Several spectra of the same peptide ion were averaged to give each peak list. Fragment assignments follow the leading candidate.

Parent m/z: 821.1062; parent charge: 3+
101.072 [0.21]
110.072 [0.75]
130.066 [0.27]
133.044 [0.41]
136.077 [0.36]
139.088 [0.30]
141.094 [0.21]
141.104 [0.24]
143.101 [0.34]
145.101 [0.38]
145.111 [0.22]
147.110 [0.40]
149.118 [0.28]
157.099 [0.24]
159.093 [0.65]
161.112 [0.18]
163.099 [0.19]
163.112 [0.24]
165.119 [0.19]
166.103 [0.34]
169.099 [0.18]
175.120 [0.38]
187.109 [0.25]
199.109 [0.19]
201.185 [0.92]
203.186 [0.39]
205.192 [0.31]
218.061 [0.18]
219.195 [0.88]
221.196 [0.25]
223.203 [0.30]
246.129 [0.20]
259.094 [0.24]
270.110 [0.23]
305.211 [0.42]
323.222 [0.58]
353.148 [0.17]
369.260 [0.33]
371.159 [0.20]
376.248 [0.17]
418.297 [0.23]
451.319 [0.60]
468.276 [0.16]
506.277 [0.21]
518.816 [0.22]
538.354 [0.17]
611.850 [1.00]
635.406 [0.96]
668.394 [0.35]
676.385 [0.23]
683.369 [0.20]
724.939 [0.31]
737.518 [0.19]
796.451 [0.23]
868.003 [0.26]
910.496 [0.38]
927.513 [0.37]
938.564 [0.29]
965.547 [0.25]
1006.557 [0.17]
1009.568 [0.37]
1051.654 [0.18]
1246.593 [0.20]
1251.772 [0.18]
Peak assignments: y1 +K[+304.2054] (451.319), y2 +S (538.354), y3 +P (635.406), y6 +GC[+57.0215]I (965.547), b1 +[+304.2054]-Y (468.276), b3 +NT (683.369), b4 +L (796.451), b6 +GG (910.496), b7 +V (1009.568), Imm-C(cam) (133.044), Imm-Y (136.077), tag ion (305.211)
Proposed sequence: [+304.2054]-YNTLGGVC[+57.0215]LN[+0.9840]VGC[+57.0215]IPSK[+304.2054] - very strong, 99%
Chemical formula: C93[13C]14H177N27[15N]2O32S2; Calculated mass: 2460.2966 Da; Matched intensity: 22%; Source protein: Dihydrolipoyl dehydrogenase (lpdA, P0A9P0); Organism: Escherichia coli; Order not fixed by the main ion series: N2-T3, C8-V11, G12-I14

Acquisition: The sample is from Escherichia coli. Fragment ions were generated by HCD.